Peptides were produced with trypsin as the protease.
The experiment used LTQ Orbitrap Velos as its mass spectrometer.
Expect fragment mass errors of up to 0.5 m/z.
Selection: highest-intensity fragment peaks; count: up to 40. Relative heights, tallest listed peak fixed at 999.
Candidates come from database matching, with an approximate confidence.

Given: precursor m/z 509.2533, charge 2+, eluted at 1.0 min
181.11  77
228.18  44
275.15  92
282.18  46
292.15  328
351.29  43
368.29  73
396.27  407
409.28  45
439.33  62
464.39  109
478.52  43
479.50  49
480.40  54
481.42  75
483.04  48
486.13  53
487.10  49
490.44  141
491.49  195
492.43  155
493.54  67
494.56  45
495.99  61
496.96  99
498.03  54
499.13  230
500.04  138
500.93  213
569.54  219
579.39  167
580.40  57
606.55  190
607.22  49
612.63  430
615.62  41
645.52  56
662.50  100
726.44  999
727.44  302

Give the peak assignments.
409.28 -> y3, 579.39 -> y5, 726.44 -> y6, 292.15 -> b2, 439.33 -> b3, 275.15 -> b2-NH3, 580.40 -> y5 iso1, 727.44 -> y6 iso1

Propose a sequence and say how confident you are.
YQFGLFDK
ID confidence: 0.95